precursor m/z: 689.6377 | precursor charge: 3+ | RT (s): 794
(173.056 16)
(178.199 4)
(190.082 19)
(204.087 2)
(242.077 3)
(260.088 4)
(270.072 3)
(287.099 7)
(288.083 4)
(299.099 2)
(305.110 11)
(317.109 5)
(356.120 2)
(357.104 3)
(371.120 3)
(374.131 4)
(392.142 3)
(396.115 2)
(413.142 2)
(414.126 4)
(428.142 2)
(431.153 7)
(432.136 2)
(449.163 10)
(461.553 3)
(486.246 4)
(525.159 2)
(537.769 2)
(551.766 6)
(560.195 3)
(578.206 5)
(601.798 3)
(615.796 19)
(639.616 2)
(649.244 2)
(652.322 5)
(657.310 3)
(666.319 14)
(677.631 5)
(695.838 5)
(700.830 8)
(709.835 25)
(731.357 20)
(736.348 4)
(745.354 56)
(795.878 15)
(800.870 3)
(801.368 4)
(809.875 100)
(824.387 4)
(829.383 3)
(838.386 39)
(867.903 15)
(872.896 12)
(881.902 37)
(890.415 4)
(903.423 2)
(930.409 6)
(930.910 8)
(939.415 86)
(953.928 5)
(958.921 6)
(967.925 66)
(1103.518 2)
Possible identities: {"AERMAGGRAAMQTSAEGSDGN": "high, 99%"}
Chemical formula: C78H131N29O33S2
Precursor error: +0.3 ppm
Intensity explained: 83%
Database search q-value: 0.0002
Species: Physcomitrium patens
Measured neutral mass: 2065.891 Da
Stretches of unproven order: A1-A10
Assignments:
  190.082 y2
  305.110 y3
  392.142 y4
  449.163 y5
  578.206 y6
  649.244 y7
  486.246 b10^2
  551.766 b11^2
  615.796 b12^2
  666.319 b13^2
  709.835 b14^2
  745.354 b15^2
  809.875 b16^2
  838.386 b17^2
  881.902 b18^2
  939.415 b19^2
  967.925 b20^2
  173.056 y2-NH3
  287.099 y3-H2O
  288.083 y3-NH3
  374.131 y4-H2O
  431.153 y5-H2O
  432.136 y5-NH3
  560.195 y6-H2O
  657.310 b13-H2O^2
  700.830 b14-H2O^2
  736.348 b15-H2O^2
  800.870 b16-H2O^2
  801.368 b16-NH3^2
  829.383 b17-H2O^2
  872.896 b18-H2O^2
  930.409 b19-H2O^2
  930.910 b19-NH3^2
  958.921 b20-H2O^2
  242.077 internal GSD-H2O
  260.088 internal GSD
  317.109 internal GSDG

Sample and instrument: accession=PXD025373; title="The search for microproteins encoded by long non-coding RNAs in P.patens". Sample species: Physcomitrium patens. Conditions of this sample: material: gametophore; extract: endogenous peptides. Peptides analyzed as is, no protease digest. Fragmentation was carried out by HCD, with Q Exactive HF as the instrument.